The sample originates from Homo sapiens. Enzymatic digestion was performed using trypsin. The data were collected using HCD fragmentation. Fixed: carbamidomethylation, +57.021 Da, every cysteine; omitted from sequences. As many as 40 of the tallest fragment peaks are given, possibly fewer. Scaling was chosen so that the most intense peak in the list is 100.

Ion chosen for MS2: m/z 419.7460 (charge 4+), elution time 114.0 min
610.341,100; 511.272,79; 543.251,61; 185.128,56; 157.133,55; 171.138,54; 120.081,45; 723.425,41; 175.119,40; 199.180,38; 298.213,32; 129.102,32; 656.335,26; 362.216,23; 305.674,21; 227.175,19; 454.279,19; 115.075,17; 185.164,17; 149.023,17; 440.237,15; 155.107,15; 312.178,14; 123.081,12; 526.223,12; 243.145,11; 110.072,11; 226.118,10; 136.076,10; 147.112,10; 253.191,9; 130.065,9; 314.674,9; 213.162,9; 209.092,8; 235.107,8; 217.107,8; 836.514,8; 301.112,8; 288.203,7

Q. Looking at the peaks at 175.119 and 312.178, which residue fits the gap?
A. Subtraction gives 137.059, which matches the residue mass of histidine (H) (137.059).

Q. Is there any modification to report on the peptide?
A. No, none.

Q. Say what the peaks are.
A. 175.119 -> y1 | 312.178 -> y2 | 440.237 -> y3 | 511.272 -> y4 | 610.341 -> y5 | 305.674 -> y5++ | 723.425 -> y6 | 362.216 -> y6++ | 836.514 -> y7 | 454.279 -> y8++ | 243.145 -> b2 | 543.251 -> b5 | 656.335 -> b6 | 226.118 -> b2-NH3 | 526.223 -> b5-NH3 | 157.133 -> internal-LA-CO | 185.128 -> internal-LA | 185.164 -> internal-IV-CO | 199.180 -> internal-LL-CO | 213.162 -> internal-IV | 227.175 -> internal-LL | 298.213 -> internal-LLA | 301.112 -> internal-GQD | 110.072 -> imm H

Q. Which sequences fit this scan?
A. NKGQDLLALIVAQHR (high)

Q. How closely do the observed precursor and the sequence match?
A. Expected m/z 419.7455; deviation +1.2 ppm.

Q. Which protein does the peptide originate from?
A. Chromodomain-helicase-DNA-binding protein 1-like (CHD1L, Q86WJ1), residues 792 to 806.